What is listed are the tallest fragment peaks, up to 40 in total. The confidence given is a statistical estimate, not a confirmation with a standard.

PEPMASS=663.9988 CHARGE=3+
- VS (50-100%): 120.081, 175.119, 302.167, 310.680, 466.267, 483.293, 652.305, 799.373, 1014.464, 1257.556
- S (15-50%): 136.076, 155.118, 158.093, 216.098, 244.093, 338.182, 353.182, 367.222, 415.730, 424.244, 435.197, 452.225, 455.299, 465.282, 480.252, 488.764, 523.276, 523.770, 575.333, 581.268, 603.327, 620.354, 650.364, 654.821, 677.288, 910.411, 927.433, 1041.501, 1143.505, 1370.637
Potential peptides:
#1 (+26.02)-KGGTLHLNESQFAENYR (confidence 90%)
Mods: an acetaldehyde adduct on the N-terminus
Calculated mass: 1988.9704 Da
Mass error: +2.1 ppm
Bond coverage: 13 of 16
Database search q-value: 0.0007
Protein match: Oligopeptide/dipeptide ABC transporter, periplasmic peptide-binding protein, putative (TDE_0985, Q73P15)
Location: 86-102
Protein's organism: Treponema denticola
Annotation: 799.373 y6, 466.267 b5-NH3, 652.305 y5, 302.167 b6-NH3²⁺, 483.293 b5, 310.680 b6²⁺, 1014.464 y8, 175.119 y1, 120.081 F immonium, 1257.556 y10, 620.354 b6, 452.225 y3, 155.118 b1, 424.244 b8²⁺, 927.433 y7, 581.268 y4, 415.730 b8-NH3²⁺, 353.182 b4-NH3, 1143.505 y9, 603.327 b6-NH3, 910.411 y7-NH3, 216.098 int. SQ, 244.093 int. NE, 136.076 Y immonium, 465.282 b5-H2O, 480.252 b9-NH3²⁺, 1370.637 y11, 523.276 b10-H2O²⁺, 338.182 y2, 435.197 y3-NH3, 158.093 y1-NH3, 455.299 a5, 523.770 b10-NH3²⁺, 488.764 b9²⁺, 367.222 b7²⁺

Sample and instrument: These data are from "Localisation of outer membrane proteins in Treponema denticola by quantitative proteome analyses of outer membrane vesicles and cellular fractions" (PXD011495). Sample from Treponema denticola ATCC 35405. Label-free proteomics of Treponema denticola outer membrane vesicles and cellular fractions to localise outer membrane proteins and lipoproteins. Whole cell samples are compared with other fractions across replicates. The sample: strain: ATCC 35405. The protein sample was treated with trypsin for digestion. The measurements used Q Exactive as the mass spectrometer and HCD for fragmentation.